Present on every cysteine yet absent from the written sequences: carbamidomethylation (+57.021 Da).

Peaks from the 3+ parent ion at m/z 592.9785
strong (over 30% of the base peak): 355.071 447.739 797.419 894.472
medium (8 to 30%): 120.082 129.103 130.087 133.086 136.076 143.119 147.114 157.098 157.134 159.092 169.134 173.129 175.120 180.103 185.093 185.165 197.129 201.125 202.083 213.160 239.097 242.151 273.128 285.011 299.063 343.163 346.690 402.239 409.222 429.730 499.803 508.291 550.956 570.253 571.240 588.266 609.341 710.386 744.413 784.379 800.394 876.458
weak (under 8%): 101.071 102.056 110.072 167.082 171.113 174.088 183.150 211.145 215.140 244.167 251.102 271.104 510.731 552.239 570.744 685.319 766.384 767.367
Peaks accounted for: immonium F at 120.082; internal PS-CO at 157.098; internal PS-H2O at 167.082; internal PV-CO at 169.134; internal SL-CO at 173.129; a2 at 174.088; y1 at 175.120; internal PS at 185.093; internal PV at 197.129; internal SL at 201.125; b2 at 202.083; b3-H2O at 271.104; y6-H2O^2+ at 346.690; y3 at 409.222; y8^2+ at 447.739; y4 at 508.291; b6-H2O at 570.253; b6-NH3 at 571.240; b6 at 588.266; y5 at 609.341; b7 at 685.319; y6 at 710.386; b8-H2O at 766.384; b8-NH3 at 767.367; y7 at 797.419; y8-H2O at 876.458; y8 at 894.472
Hits: {"NSSLDAPVVPSTTVFSR": "99%"}
PTMs: none
Theoretical neutral mass: 1775.9054 Da
Backbone bonds with an ion: 10 of 16

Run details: This one is from Homo sapiens. The sample: material: colorectal tissue, microdissected cells (FFPE); clinical group: adenoma. Proteins were subjected to digestion with trypsin. The experiment used HCD for fragmentation.